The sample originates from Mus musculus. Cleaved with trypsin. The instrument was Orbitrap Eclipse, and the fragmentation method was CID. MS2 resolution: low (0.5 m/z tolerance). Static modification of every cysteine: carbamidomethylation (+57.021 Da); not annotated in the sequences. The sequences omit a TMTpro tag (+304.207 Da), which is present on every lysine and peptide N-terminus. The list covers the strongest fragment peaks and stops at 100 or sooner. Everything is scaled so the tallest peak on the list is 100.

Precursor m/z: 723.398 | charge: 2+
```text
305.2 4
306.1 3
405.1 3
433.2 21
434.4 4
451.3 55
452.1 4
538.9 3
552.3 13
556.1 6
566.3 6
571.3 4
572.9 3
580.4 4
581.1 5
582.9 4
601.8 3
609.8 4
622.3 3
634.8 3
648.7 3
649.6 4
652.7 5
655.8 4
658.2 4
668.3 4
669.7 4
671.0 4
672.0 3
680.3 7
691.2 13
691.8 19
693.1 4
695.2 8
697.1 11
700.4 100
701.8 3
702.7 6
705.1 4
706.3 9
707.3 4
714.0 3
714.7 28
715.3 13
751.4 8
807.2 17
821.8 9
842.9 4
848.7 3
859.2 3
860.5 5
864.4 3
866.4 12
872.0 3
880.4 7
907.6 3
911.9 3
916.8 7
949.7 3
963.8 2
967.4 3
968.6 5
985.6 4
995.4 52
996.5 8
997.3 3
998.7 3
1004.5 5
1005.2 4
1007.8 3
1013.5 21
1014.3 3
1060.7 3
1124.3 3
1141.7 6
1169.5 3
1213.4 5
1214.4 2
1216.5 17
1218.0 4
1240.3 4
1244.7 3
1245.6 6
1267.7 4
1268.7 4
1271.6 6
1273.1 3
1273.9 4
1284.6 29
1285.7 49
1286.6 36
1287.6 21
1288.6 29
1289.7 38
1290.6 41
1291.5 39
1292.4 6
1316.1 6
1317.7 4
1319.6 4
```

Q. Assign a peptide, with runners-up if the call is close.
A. QFS(fo)ANDK (strong)

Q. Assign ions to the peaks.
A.
* 433.2 = b1
* 451.3 = y1
* 452.1 = y1+i
* 552.3 = a2
* 566.3 = y2
* 580.4 = b2
* 680.3 = y3
* 714.7 = parent-H2O²⁺
* 715.3 = parent-NH3²⁺
* 751.4 = y4
* 866.4 = y5
* 880.4 = b5
* 995.4 = b6
* 1013.5 = y6
* 1014.3 = y6+i

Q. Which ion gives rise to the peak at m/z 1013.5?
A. The peak at m/z 1013.5 is assigned to y6, which represents the last 6 residues (FSANDK), charge 1+.